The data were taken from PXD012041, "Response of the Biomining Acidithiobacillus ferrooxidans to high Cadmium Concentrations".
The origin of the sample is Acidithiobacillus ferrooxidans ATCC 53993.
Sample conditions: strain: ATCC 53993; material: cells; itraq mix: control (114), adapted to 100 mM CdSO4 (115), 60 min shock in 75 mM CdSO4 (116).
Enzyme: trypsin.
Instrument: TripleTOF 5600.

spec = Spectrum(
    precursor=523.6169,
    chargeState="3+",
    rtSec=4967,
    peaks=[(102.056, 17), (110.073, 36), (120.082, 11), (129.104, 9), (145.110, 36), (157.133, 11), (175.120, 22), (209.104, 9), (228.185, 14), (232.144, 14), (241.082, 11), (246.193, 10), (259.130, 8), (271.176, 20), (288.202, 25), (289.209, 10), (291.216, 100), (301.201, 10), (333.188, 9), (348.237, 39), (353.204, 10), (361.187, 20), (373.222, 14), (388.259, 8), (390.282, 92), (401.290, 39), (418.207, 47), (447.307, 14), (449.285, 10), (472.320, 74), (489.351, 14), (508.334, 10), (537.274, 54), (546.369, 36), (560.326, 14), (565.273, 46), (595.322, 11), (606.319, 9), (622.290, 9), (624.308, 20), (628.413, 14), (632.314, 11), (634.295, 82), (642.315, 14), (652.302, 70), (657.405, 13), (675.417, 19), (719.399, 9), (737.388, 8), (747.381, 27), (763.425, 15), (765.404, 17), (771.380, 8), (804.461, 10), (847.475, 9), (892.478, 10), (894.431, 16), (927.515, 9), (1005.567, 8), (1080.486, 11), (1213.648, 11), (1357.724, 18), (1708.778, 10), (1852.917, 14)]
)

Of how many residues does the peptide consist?
It has 12 residues.

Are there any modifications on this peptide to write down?
Yes (an iTRAQ 4-plex tag on the N-terminus and an iTRAQ 4-plex tag on K12).

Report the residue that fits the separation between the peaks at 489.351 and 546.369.
The peaks are 57.018 apart, matching glycine (G) with residue mass 57.021.

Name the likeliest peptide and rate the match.
(+144.10)-SEGFSLEEGVVK(+144.10)
Conf.: confident
Other contenders: n/a

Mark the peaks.
immonium E	102.056
immonium F	120.082
whole tag	145.110
b1	232.144
y1	291.216
a2	333.188
b2	361.187
y2	390.282
b3	418.207
y3-17	472.320
y3	489.351
y4	546.369
b4	565.273
a5	624.308
b5-18	634.295
b5	652.302
y5-18	657.405
y5	675.417
b6-18	747.381
b6	765.404
y6	804.461
b7	894.431
b9	1080.486

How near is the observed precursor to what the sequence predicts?
Calculation gives m/z 523.6185, hence an error of -3.1 ppm.